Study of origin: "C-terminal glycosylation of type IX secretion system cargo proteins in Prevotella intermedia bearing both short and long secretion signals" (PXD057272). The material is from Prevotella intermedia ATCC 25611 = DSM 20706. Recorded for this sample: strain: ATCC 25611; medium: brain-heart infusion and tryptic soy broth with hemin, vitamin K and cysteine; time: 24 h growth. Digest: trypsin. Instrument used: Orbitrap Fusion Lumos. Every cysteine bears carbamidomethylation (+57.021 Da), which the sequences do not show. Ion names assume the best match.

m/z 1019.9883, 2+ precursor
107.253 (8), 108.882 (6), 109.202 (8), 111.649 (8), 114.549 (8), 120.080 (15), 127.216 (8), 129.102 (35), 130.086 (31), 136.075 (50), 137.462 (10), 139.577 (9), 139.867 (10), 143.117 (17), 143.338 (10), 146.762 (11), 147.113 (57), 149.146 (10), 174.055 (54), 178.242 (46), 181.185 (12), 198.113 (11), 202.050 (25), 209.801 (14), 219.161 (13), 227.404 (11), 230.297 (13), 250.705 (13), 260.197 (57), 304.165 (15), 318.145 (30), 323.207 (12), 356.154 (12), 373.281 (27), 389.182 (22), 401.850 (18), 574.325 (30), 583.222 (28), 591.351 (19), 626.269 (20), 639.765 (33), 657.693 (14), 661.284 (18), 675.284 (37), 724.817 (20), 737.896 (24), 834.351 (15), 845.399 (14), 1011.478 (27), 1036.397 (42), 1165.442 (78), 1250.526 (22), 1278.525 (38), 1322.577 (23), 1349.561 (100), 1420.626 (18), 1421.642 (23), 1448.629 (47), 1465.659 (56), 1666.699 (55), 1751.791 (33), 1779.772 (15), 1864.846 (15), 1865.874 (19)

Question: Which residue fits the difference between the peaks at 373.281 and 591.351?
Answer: The separation is 218.070, consistent with tryptophan (W) with dioxidation at residue mass 218.069.

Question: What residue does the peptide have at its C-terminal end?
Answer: K (lysine).

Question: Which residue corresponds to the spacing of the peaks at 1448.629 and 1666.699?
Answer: Between the peaks lies a gap of 218.070, matching tryptophan (W) with dioxidation, for which the residue mass is 218.069.

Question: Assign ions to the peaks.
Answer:
mz,ion
147.113,y1
260.197,y2
373.281,y3
591.351,y4
737.896,y12^2+
1036.397,b9
1165.442,b10
583.222,b10^2+
1278.525,b11
639.765,b11^2+
1349.561,b12
675.284,b12^2+
1448.629,b13
724.817,b13^2+
1666.699,b14
1779.772,b15
129.102,y1-H2O
130.086,y1-NH3
574.325,y4-NH3
1250.526,a11
1420.626,a13
1751.791,a15
1011.478,p-NH3^2+
318.145,VW(diox) internal
389.182,AVW(diox) internal
136.075,immonium Y

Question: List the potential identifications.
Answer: YGNDDERADEIAVW(diox)LLK
Posterior probability: 0.90
Close rivals: nothing close

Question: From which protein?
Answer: Formate acetyltransferase (pflB, A0A2G8I7X0), residues 558 to 574 (not unique: other genes encoding it, 1).

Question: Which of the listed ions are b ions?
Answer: b9, b10, b11, b12, b13, b14 and b15.

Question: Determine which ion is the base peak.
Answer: What appears at m/z 1349.561 is b12, namely the first 12 residues (YGNDDERADEIA), charge 1+.

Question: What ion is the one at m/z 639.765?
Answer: The peak at m/z 639.765 is the ion b11^2+, which here means the first 11 residues (YGNDDERADEI), charge 2+.